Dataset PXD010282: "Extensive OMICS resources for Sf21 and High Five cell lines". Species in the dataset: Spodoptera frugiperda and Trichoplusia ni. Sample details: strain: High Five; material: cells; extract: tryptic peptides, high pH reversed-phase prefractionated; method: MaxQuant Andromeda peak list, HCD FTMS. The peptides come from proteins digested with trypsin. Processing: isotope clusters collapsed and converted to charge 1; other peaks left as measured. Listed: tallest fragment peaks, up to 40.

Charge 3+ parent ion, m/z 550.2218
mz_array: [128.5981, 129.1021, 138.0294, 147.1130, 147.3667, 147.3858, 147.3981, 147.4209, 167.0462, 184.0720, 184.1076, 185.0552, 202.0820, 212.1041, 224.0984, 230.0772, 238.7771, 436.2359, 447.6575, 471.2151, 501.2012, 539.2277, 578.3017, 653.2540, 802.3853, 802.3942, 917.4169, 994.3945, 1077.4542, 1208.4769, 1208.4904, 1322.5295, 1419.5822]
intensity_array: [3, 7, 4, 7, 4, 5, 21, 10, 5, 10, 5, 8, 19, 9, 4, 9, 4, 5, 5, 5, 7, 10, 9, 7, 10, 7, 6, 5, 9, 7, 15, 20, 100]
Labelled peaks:
m/z 147.1130: y1 +K
m/z 578.3017: y5
m/z 802.3853: y7 +SH
m/z 917.4169: y8 +D
m/z 1077.4542: y9 +C(cam)
m/z 539.2277: y9²⁺
m/z 1208.4904: y10 +M
m/z 1322.5295: y11 +N
m/z 1419.5822: y12 +P
m/z 230.0772: b2 +ND
m/z 129.1021: y1-H2O
m/z 653.2540: y11-NH3²⁺
m/z 202.0820: a2
m/z 184.1076: int PN-CO
m/z 212.1041: int PN
Match: NDPNMC(cam)DSHASC(cam)LK - secure
Mods: carbamidomethylation on C6 and carbamidomethylation on C12
Elemental formula: C63H101N21O25S3
Calculated mass: 1647.6440 Da
Share of listed intensity explained: 67%
Cleavages seen: 8 of 13
From protein: Nidogen-1 isoform X1 (LOC113497286, A0A7E5VWB2)
Protein positions: 1271-1284
Organism: Trichoplusia ni
Measured neutral mass: 1647.644 Da
Order not shown by the fragments: N1-D2, S8-H9, A10-L13